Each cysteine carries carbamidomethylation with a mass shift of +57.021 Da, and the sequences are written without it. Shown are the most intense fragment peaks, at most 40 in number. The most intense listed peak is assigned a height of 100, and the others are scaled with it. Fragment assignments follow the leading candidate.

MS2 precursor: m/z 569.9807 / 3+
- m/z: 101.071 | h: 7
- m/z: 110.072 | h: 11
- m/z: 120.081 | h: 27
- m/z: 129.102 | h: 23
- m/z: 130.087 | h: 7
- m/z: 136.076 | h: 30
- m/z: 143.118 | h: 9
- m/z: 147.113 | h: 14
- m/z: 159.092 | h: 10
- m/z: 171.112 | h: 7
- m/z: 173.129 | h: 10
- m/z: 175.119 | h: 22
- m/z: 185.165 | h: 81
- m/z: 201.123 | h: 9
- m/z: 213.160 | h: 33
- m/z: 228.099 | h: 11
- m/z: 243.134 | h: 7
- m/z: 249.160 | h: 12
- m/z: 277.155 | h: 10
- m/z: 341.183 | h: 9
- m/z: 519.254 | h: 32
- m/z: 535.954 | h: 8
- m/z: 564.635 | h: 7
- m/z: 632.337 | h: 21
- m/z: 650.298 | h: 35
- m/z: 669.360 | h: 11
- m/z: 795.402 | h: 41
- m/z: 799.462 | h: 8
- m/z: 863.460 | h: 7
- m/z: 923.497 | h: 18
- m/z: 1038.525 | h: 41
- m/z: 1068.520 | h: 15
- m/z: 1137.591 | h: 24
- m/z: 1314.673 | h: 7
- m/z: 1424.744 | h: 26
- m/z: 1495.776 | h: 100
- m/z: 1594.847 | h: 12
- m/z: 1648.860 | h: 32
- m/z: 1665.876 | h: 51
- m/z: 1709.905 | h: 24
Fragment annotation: 136.076 [imm Y], 143.118 [VA-CO internal], 171.112 [VA internal], 173.129 [SI-CO internal], 175.119 [y1], 185.165 [a2], 201.123 [SI internal], 213.160 [b2], 249.160 [YI-CO internal], 277.155 [YI internal], 519.254 [y5], 632.337 [y6], 669.360 [y12^2], 795.402 [y7], 923.497 [y8], 1038.525 [y9], 1137.591 [y10], 1424.744 [y13], 1495.776 [y14], 1594.847 [y15]
Peptide: IVASSIVDKYIGESAR (prob. 0.99)
Modified residues: none
Formula: C75H126N20O25
Theoretical neutral mass: 1706.9203 Da
Precursor error: -0.0 ppm
Cleavages seen: 11 of 15
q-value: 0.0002
Taxon: Trypanosoma brucei
Stretches of unproven order: S5-I6, G12-A15

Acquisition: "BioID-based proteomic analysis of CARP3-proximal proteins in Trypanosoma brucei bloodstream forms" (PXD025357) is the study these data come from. Taxon: Trypanosoma brucei. Recorded for this sample: material: cells; time: bloodstream form. Proteins were subjected to digestion with trypsin. Source instrument: Q Exactive. Processing: isotope clusters collapsed and converted to charge 1; other peaks left as measured.